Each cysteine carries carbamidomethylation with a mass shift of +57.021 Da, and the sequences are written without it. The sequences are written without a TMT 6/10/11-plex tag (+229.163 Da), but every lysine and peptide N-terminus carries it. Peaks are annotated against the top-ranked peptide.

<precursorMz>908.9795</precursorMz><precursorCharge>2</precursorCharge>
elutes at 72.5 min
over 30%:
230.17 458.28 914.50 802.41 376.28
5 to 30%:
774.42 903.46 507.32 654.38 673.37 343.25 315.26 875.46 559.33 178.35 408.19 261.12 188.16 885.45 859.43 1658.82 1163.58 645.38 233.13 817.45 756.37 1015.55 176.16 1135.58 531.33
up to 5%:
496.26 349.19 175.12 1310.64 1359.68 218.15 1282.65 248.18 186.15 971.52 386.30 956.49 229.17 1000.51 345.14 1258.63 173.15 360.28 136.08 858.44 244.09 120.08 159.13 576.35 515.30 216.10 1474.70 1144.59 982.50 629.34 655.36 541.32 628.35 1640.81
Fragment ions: y1 +K = 376.28; y2 +M = 507.32; y3 +F = 654.38; y4 +Y = 817.45; y5 +P = 914.50; y6 +T = 1015.55; y7 +E = 1144.59; y8 +N = 1258.63; y9 +T = 1359.68; y10 +D = 1474.70; b1 +L = 343.25; b2 +D = 458.28; b3 +T = 559.33; b4 +N = 673.37; b5 +E = 802.41; b6 +T = 903.46; b7 +P = 1000.51; b8 +Y = 1163.58; b9 +F = 1310.64; b3-H2O = 541.32; b4-H2O = 655.36; b6-H2O = 885.45; b7-H2O = 982.50; a1 = 315.26; a3 = 531.33; a4 = 645.38; a5 = 774.42; a6 = 875.46; a8 = 1135.58; a9 = 1282.65; internal TN = 216.10; internal PY-CO = 233.13; internal NE = 244.09; internal PY = 261.12; internal TNE = 345.14; internal PYF = 408.19; immonium F = 120.08; immonium Y = 136.08; cleaved tag = 230.17
Best candidate: LDTNETPYFMK
Certainty: very strong, 99%
Modifications: only the fixed ones; Theoretical neutral mass: 1815.9483 Da; Mass error: -2.1 ppm; Share of listed intensity explained: 84%; Backbone bonds with an ion: 10 of 10; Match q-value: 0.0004; Precursor neutral mass: 1815.944 Da; Stretches of unproven order: none

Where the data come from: The study covers Homo sapiens and Mus musculus. Cleavage enzyme: trypsin. Setup: LTQ Orbitrap, HCD.